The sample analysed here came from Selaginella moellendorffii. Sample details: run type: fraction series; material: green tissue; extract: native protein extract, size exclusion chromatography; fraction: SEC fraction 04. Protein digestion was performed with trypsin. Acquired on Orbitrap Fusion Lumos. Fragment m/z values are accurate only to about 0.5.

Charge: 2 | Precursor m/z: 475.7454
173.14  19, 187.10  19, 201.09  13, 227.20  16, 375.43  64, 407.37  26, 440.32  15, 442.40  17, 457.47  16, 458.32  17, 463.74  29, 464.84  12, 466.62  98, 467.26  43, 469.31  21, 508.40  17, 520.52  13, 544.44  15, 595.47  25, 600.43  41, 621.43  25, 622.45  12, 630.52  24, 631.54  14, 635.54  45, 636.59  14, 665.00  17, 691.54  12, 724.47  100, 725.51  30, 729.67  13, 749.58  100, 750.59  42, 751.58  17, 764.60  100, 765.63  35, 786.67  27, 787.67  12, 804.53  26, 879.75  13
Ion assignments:
mz,ion
407.37,y3 +FIK
520.52,y4 +I
635.54,y5 +D
764.60,y6 +E
440.32,y7^2+ +D
187.10,b2 +AD
544.44,b5 +EDI
691.54,b6 +F
804.53,b7 +I
466.62,precursor-18^2+
636.59,y5 isotope
765.63,y6 isotope
Peptide call: ADEDIFIK
ID confidence: very strong
Mods: none; Monoisotopic mass: 949.4757 Da; Mass error: +0.6 ppm; Bonds covered: 7 of 7; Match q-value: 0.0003; From protein: Hyaluronan/mRNA-binding protein domain-containing protein (SELMODRAFT_448524, D8T7Z0); Residues: 339-346; Stretches of unproven order: none